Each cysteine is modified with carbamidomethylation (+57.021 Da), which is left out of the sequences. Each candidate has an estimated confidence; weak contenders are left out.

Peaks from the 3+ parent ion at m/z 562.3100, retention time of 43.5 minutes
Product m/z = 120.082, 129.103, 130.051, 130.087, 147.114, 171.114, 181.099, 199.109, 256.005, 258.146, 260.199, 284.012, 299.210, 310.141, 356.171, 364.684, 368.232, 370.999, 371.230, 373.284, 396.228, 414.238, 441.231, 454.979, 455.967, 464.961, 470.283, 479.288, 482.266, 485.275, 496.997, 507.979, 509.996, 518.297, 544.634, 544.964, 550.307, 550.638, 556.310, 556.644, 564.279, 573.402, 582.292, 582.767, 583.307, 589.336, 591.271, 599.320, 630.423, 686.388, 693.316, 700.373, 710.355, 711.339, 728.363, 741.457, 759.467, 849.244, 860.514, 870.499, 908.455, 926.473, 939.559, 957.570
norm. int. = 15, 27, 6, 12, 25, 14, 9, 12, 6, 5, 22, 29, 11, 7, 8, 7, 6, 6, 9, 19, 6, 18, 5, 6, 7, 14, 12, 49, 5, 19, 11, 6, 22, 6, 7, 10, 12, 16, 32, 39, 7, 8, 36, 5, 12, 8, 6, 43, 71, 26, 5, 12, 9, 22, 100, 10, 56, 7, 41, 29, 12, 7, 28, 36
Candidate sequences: {"KGIDANEPTEGSILLK": "90%"}
Modifications: none
Elemental formula: C73H125N19O26
Calculated monoisotopic mass: 1683.9043 Da
Precursor mass error: +2.3 ppm
Matched intensity: 72%
Backbone bonds with an ion: 12 of 15
Protein's organism: Homo sapiens
Measured neutral mass: 1683.908 Da
Order not fixed by the main ion series: K1-I3, S12-I13
Ions assigned: 129.103: y1-H2O, 130.087: y1-NH3, 147.114: y1, 171.114: internal GI, 199.109: b4-NH3 2+, 258.146: internal GSI, 260.199: y2, 299.210: b3, 356.171: b7-NH3 2+, 364.684: b7 2+, 371.230: y7-H2O 2+, 373.284: y3, 396.228: b4-H2O, 414.238: b4, 470.283: y9-H2O 2+, 479.288: y9 2+, 485.275: b5, 556.310: precursor-H2O 3+, 556.644: precursor-H2O 3+ isotope, 573.402: y5, 582.292: b6-NH3, 599.320: b6, 630.423: y6, 710.355: b7-H2O, 711.339: b7-NH3, 728.363: b7, 741.457: y7-H2O, 759.467: y7, 860.514: y8, 908.455: b9-H2O, 926.473: b9, 939.559: y9-H2O, 957.570: y9

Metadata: Sample: Homo sapiens. Fragmentation: HCD.